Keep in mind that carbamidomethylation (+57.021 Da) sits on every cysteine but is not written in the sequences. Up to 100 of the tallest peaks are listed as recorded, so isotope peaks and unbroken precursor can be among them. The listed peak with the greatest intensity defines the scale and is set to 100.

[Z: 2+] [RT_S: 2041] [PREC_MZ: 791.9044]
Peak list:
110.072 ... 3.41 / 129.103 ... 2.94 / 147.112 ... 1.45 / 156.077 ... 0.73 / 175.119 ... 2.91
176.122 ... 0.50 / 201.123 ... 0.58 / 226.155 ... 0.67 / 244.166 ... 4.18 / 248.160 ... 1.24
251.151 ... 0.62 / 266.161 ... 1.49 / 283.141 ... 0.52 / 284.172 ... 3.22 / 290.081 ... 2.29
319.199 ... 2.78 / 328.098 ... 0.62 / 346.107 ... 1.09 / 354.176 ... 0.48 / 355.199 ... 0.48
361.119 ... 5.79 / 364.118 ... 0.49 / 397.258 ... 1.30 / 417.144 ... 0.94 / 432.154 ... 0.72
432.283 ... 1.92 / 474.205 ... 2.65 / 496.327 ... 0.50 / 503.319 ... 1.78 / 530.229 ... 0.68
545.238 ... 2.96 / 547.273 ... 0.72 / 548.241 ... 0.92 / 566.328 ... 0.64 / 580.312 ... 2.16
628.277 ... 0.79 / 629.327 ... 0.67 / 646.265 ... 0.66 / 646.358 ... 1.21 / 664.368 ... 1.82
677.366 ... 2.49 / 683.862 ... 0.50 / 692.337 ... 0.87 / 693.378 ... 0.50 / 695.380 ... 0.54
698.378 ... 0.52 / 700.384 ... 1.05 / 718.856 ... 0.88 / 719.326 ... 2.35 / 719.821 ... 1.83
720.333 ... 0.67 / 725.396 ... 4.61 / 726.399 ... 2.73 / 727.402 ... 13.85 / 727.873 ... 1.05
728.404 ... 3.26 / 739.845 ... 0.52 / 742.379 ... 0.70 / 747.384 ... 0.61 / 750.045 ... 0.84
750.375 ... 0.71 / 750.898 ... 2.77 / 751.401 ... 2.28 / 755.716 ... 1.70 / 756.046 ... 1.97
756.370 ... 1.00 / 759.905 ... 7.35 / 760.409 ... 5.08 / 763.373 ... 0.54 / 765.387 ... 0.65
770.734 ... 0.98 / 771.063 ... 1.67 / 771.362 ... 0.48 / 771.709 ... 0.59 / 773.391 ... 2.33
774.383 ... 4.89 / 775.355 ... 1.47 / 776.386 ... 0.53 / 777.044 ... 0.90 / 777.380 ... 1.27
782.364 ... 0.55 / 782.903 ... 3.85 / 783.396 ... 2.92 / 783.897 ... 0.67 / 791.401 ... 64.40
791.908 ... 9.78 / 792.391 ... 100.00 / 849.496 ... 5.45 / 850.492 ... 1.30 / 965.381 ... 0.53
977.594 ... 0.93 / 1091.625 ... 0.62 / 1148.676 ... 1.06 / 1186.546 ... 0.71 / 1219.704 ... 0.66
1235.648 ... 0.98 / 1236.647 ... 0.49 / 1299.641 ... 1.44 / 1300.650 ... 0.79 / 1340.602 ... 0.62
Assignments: 147.112 y1 +K, 284.172 y2 +H, 397.258 y3 +L, 496.327 y4 +V, 849.496 y8, 977.594 y9 +K, 1091.625 y10 +N, 1148.676 y11 +G, 1219.704 y12 +A, 683.862 y13 2+ +M(ox), 364.118 b3 +ESM(ox), 1186.546 b12, 1299.641 b13 +L, 718.856 b14 2+ +H, 129.103 y1-H2O, 266.161 y2-H2O, 664.368 y6-NH3, 566.328 y11-NH3 2+, 346.107 b3-H2O, 417.144 b4-H2O, 1235.648 b13-CH4SO, 759.905 precursor-CH4SO 2+, 782.903 precursor-H2O 2+, 791.908 precursor 2+, 283.141 int. PAN, 354.176 int. PANA, 110.072 immonium H, 760.409 precursor-CH4SO 2+ isotope, 850.492 y8 isotope, 1236.647 b13-CH4SO isotope, 1300.650 b13 isotope
Top hit: ESM(ox)AGNKPANAVLHK (0.99)
Formula: C66H111N21O22S | Error: +0.6 ppm | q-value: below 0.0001 | Source protein: Chromodomain-helicase-DNA-binding protein 4 (CHD4, Q14839) | Location: 1838-1852 | Precursor neutral mass: 1581.794 Da

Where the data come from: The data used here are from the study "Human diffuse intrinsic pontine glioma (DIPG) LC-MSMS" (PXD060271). The sample was prepared from Homo sapiens. Cleavage enzyme: trypsin. Precursors were fragmented using HCD; instrument: Q Exactive HF.